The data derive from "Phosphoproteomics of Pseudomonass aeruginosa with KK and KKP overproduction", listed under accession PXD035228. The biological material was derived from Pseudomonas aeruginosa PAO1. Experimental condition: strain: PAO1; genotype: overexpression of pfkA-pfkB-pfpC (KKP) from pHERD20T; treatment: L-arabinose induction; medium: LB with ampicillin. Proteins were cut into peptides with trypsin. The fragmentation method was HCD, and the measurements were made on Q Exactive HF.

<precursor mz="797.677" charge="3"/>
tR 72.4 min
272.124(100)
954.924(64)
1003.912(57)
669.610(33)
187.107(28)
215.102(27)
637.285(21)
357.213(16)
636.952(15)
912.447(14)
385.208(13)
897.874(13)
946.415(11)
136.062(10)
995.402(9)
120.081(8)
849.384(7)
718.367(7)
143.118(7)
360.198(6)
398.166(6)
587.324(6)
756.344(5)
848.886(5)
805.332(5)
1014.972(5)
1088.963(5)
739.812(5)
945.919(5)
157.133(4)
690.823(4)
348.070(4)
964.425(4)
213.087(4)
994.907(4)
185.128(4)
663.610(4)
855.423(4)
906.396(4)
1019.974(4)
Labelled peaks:
- 187.11: a2
- 213.09: int. PD
- 215.10: b2
- 272.12: b3
- 357.21: a4
- 360.20: y4
- 385.21: b4
- 398.17: int. PDGQ
- 587.32: y6
- 690.82: y14-H3PO4(2+)
- 718.37: y7
- 739.81: y14(2+)
- 756.34: y15-H3PO4(2+)
- 805.33: y15(2+)
- 848.89: y17-H3PO4(2+)
- 849.38: y17-H3PO4(2+)+i
- 855.42: y8
- 897.87: y17(2+)
- 906.40: y18-H3PO4(2+)
- 912.45: y9
- 954.92: y19-H3PO4(2+)
- 994.91: y19-H2O(2+)
- 995.40: y19-NH3(2+)
- 1003.91: y19(2+)
- 1088.96: y21(2+)
Best candidate: DVGLPDGQMGNS(ph)EVGHMNLGAGR
ID confidence: 0.99
Modifications: phosphorylation on S12 | Calculated mass: 2390.0144 Da | Share of listed intensity explained: 75% | Protein's organism: Pseudomonas aeruginosa | Order not fixed by the main ion series: D1-V2, P5-D6, G7-Q8, G10-V14, N18-L19, G20-R23